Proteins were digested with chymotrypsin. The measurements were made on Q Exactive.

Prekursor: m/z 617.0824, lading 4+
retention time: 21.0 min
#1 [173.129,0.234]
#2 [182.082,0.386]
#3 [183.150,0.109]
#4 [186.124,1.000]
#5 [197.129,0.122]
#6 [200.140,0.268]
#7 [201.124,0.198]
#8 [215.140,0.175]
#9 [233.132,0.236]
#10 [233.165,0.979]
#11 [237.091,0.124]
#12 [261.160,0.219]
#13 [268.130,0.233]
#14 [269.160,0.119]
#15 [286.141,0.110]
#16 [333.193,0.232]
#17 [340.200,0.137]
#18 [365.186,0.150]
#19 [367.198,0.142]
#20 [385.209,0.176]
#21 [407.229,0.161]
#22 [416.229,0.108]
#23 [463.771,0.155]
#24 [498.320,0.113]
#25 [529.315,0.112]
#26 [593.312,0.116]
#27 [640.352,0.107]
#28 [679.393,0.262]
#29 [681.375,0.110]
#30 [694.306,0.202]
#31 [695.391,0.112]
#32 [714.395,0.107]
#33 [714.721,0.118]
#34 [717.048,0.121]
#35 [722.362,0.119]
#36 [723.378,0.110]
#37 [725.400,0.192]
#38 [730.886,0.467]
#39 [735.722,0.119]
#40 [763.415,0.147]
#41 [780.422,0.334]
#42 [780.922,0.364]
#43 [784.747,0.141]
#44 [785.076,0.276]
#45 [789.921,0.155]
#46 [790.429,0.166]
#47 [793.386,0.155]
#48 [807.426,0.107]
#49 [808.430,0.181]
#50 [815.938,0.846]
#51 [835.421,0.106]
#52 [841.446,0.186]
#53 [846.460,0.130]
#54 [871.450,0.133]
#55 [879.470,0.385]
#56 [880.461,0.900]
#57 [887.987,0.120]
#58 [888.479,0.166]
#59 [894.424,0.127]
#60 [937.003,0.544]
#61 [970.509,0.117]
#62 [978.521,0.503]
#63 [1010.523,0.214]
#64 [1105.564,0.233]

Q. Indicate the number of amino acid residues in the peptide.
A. 22 residues in total.

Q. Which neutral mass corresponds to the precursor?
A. 2464.300 Da; that is (m/z − 1.00728) times 4.

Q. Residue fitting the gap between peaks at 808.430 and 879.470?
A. It works out to 71.040, which fits alanine (A) (residue mass 71.037).

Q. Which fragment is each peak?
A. y1+ 182.08, y3+ 367.20, y6+ 679.39, y6++ 340.20, y7+ 808.43, y8+ 879.47, y10+ 1105.56, y13++ 730.89, y14++ 780.42, y15++ 815.94, y16++ 880.46, y17++ 937.00, y18++ 1010.52, y20+++ 735.72, y21+++ 784.75, b2+ 261.16, b5+ 593.31, y7-H2O+ 790.43, y15-NH3++ 807.43, y16-H2O++ 871.45, y18-CH4SO++ 978.52, b5-CH4SO+ 529.32, a2+ 233.17, int(GK) 186.12, int(FGK) 333.19, y14++ 13C 780.92, y21+++ 13C 785.08

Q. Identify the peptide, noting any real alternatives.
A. {"IFGKM[Oxidation]IEAVARQPEAEGRVGKY": 0.99}

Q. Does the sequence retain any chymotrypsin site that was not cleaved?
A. The chain stayed uncut after F2, which makes 1.

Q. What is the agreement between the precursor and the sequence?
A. +4.4 ppm, based on a calculated m/z of 617.0797.